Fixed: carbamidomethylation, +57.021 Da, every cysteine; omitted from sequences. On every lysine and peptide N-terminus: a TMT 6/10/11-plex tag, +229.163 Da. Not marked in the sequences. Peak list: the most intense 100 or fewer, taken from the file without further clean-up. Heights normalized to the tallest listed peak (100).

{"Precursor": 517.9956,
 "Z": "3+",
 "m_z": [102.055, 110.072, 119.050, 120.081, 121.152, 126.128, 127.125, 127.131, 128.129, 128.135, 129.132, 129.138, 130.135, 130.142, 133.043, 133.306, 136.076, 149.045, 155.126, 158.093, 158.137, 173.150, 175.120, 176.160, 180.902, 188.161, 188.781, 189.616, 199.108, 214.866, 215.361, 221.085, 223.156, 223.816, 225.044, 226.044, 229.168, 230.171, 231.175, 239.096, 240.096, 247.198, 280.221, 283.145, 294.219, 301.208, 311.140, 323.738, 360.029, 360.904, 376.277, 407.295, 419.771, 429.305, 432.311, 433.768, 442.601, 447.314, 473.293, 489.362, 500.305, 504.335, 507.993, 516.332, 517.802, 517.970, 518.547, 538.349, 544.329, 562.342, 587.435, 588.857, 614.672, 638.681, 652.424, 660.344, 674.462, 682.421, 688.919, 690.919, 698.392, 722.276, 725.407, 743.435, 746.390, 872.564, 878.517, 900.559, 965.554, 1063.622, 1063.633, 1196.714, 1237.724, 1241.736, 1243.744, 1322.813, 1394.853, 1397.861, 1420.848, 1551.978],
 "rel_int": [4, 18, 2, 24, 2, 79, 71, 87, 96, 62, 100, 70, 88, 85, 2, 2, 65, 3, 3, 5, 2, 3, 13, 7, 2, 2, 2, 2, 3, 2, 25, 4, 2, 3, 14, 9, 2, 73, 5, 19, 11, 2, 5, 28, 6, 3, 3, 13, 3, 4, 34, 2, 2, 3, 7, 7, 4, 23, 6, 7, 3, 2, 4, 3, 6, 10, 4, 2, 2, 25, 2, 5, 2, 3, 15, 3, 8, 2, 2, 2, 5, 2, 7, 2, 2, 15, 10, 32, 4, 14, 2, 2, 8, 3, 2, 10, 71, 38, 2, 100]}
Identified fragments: 102.06 -> imm(E) | 126.13 -> tag reporter | 127.13 -> tag reporter | 127.13 -> tag reporter | 128.13 -> tag reporter | 128.14 -> tag reporter | 129.13 -> tag reporter | 129.14 -> tag reporter | 130.14 -> tag reporter | 130.14 -> tag reporter | 136.08 -> imm(Y) | 230.17 -> tag ion | 231.18 -> tag ion isotope | 294.22 -> b1^2 | 376.28 -> y1 | 489.36 -> y2 | 587.44 -> b1 | 588.86 -> b6^2 | 652.42 -> y3 | 674.46 -> b2 | 872.56 -> a4 | 878.52 -> y5 | 900.56 -> b4 | 965.55 -> y6 | 1063.62 -> b5 | 1551.98 -> precursor
Sequence: KSPEYLK
Match probability: 0.95
Molecular formula: C64[13C]12H125N12[15N]3O18
Bond coverage: 5 of 6
Source protein: Unconventional myosin-VI (MYO6, Q9UM54)
Neutral mass: 1550.965 Da

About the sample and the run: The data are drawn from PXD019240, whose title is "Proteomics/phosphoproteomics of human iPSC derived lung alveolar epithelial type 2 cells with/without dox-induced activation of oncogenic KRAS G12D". The analysed material came from Homo sapiens. Tryptic digestion, TMT 10-plex labelling of eight samples, pooling, basic reversed-phase HPLC into 12 fractions; each fraction analysed directly for proteome and after phosphopeptide enrichment; HCD on Q Exactive HF-X; MaxQuant/Andromeda peak lists. Sample details: strain: iPSC line with NKX2-1 GFP and SFTPC tdTomato reporters; material: iPSC-derived alveolar epithelial type 2 cells; genotype: doxycycline-inducible KRAS G12D in AAVS1; extract: whole proteome; tmt mix: doxycycline vs vehicle. The peptides come from proteins digested with trypsin. Run on Q Exactive HF-X. These are deconvoluted peaks, so an ion of higher charge, the precursor included, can appear at its 1+ m/z.